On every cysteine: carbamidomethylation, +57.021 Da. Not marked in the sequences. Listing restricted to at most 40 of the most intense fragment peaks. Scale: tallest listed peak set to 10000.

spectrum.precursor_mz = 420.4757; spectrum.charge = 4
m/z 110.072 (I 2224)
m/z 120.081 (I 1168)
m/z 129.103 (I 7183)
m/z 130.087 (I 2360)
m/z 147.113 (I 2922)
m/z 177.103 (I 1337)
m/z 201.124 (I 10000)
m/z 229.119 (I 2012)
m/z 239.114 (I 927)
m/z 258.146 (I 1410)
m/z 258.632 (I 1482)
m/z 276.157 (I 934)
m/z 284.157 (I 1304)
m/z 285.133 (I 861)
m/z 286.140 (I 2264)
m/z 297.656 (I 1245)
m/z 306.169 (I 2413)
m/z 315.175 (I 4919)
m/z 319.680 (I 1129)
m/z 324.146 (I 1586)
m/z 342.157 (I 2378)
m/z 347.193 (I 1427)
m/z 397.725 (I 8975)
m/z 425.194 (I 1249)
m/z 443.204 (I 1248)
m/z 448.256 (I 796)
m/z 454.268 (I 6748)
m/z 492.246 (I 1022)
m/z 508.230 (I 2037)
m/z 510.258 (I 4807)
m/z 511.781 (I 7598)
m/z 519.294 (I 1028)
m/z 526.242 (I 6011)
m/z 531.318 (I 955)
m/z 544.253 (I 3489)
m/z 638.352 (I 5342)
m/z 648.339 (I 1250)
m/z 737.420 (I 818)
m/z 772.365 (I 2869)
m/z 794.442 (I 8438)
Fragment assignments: 147.113 [y1 +K]; 276.157 [y2 +E]; 347.193 [y3 +A]; 510.258 [y4 +Y]; 638.352 [y5 +K]; 319.680 [y5(2+)]; 737.420 [y6 +V]; 794.442 [y7 +G]; 397.725 [y7(2+)]; 454.268 [y8(2+) +I]; 511.781 [y9(2+) +D]; 342.157 [b3 +GFH]; 443.204 [b4 +T]; 544.253 [b5 +T]; 772.365 [b7 +ID]; 129.103 [y1-H2O]; 130.087 [y1-NH3]; 258.146 [y2-H2O]; 492.246 [y4-H2O]; 324.146 [b3-H2O]; 425.194 [b4-H2O]; 526.242 [b5-H2O]; 177.103 [a2]; 201.124 [internal ID-CO]; 229.119 [internal ID]; 239.114 [internal HT]; 285.133 [internal FH]; 286.140 [internal DIG]; 448.256 [internal GVKY]; 110.072 [imm. H]; 120.081 [imm. F]
Top hit: GFHTTIDIGVKYAEK
Reliability: high
Mods: none; Precursor error: +0.6 ppm; Explained intensity: 86%; Protein match: Calponin-3 (CNN3, Q15417)

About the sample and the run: Sampled organism(s): Homo sapiens. The proteins had been digested by trypsin. MS2 fragmentation method: HCD.